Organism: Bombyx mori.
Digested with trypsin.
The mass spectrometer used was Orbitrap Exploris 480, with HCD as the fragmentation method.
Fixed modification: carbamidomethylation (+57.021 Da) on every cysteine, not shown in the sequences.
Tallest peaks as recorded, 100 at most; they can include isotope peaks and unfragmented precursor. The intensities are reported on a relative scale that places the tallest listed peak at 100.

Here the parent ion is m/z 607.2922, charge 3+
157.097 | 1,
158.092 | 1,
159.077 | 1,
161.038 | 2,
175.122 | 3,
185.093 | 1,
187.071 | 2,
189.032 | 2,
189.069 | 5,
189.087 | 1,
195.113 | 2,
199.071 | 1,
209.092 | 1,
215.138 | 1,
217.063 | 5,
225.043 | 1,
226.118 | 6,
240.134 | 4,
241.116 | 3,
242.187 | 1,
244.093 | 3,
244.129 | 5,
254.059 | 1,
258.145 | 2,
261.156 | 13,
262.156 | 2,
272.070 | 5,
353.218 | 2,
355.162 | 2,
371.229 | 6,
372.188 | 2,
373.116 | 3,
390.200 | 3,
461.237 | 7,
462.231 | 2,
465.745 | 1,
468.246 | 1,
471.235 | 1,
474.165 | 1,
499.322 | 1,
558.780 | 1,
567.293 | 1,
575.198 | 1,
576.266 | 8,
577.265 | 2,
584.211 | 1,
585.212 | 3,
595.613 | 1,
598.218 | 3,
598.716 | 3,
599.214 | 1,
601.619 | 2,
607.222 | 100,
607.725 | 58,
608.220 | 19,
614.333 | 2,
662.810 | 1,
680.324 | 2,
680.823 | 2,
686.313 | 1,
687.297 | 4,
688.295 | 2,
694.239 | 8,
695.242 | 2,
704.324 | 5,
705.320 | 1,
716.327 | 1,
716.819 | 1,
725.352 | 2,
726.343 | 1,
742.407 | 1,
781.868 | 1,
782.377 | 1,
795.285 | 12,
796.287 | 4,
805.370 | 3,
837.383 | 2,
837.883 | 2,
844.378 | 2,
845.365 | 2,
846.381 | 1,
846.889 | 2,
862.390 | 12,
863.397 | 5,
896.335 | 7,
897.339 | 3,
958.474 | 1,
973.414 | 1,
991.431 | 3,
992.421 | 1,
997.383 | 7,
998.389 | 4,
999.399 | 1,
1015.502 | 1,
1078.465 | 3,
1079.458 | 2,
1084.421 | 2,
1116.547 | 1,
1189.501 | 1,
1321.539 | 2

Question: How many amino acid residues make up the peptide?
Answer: Residues: 16.

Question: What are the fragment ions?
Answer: 159.08 [internal-GT]; 187.07 [internal-EG]; 240.13 [b2-18]; 241.12 [b2-17]; 242.19 [internal-IK]; 244.09 [internal-DQ]; 244.13 [y2-17]; 258.15 [b2]; 261.16 [y2]; 262.16 [y2+i]; 353.22 [b3-18]; 371.23 [b3]; 372.19 [y3-18]; 390.20 [y3]; 461.24 [y4]; 471.24 [b8-17(2+)]; 499.32 [b4]; 558.78 [b10(2+)]; 576.27 [y5]; 577.27 [y5+i]; 601.62 [prec-17(3+)]; 680.32 [b12(2+)]; 680.82 [b12(2+)+i]; 686.31 [y6-18]; 687.30 [y6-17]; 688.30 [y6-17+i]; 704.32 [y6]; 716.33 [y13-18(2+)]; 716.82 [y13-17(2+)]; 742.41 [b6]; 781.87 [y14(2+)]; 782.38 [y14(2+)+i]; 805.37 [y7]; 837.38 [b15(2+)]; 837.88 [b15(2+)+i]; 844.38 [y8-18]; 845.37 [y8-17]; 846.38 [y15(2+)]; 846.89 [y15(2+)+i]; 862.39 [y8]; 863.40 [y8+i]; 958.47 [b8]; 973.41 [y9-18]; 991.43 [y9]; 1015.50 [b9]; 1078.47 [y10]; 1116.55 [b10]; 1189.50 [y11-17]; 1321.54 [y12]

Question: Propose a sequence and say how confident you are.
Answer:
1. KEIKDQSEGTQDAENK (prob. 0.99)

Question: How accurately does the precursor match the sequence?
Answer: The error is -2.6 ppm, given a calculated m/z of 607.2938.

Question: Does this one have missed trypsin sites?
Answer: 2 (after K1 and K4).